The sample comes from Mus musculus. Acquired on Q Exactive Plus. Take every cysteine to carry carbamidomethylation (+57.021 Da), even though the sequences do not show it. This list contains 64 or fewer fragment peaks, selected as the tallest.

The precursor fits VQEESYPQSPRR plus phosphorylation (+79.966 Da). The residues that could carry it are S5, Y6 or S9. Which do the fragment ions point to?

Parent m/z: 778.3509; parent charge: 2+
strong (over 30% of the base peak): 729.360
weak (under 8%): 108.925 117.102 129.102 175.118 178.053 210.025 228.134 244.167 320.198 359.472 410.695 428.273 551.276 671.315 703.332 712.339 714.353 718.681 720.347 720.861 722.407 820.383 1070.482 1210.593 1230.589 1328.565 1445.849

S9 bears the modification, and the peptide is VQEESYPQS(+79.97)PRR. What is seen for y6 2+ at 410.695 and y6 at 820.383 fits S9 and does not fit Y6. Ion evidence (y6 2+ at 410.695 and y6 at 820.383) fits S9, not S5.

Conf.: high
Interpreted peaks: y1 (175.118), b2 (228.134), y6 2+ (410.695), y3 (428.273), y9-H3PO4 2+ (551.276), y6-H3PO4 (722.407), precursor-H3PO4 2+ (729.360), y6 (820.383), y8 (1070.482), y10-H3PO4 (1230.589), y10 (1328.565)